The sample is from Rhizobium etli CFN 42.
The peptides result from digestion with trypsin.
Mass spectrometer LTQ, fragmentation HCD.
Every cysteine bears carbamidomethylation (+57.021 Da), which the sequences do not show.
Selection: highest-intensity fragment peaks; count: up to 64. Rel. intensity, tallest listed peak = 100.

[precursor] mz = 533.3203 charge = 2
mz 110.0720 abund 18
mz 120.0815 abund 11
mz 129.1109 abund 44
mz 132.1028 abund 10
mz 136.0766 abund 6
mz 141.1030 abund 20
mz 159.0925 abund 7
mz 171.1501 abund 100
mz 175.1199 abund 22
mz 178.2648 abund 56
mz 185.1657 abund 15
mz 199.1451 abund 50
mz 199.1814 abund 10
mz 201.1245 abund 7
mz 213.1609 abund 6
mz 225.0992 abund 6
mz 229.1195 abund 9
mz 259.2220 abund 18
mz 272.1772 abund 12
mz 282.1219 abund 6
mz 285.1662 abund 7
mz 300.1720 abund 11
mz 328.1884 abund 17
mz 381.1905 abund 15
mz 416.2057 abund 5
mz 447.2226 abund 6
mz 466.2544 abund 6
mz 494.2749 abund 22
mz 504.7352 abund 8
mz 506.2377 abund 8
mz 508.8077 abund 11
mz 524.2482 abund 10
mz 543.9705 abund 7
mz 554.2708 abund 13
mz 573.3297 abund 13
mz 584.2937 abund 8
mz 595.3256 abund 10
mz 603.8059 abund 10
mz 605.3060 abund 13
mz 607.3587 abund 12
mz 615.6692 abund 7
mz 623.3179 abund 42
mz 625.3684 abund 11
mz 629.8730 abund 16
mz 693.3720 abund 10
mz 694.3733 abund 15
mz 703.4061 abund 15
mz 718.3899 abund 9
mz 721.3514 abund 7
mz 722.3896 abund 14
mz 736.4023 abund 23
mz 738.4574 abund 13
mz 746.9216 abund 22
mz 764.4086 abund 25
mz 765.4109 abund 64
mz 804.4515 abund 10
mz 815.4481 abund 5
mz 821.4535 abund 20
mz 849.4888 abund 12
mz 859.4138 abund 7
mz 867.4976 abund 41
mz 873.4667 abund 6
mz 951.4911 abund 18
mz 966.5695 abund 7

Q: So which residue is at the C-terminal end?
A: L/I = leucine or isoleucine.

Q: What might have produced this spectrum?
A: VVELGSHVII
Confidence: firm

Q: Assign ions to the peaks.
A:
mz,ion
132.1028,y1 +I
625.3684,y6
738.4574,y7 +L
867.4976,y8 +E
966.5695,y9 +V
199.1451,b2 +VV
328.1884,b3 +E
722.3896,b7
821.4535,b8 +V
607.3587,y6-H2O
849.4888,y8-H2O
171.1501,a2
282.1219,internal-GSH
381.1905,internal-GSHV
110.0720,imm(H)

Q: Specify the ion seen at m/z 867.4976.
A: At m/z 867.4976: y8, corresponding to the last 8 residues (ELGSHVII), charge 1+.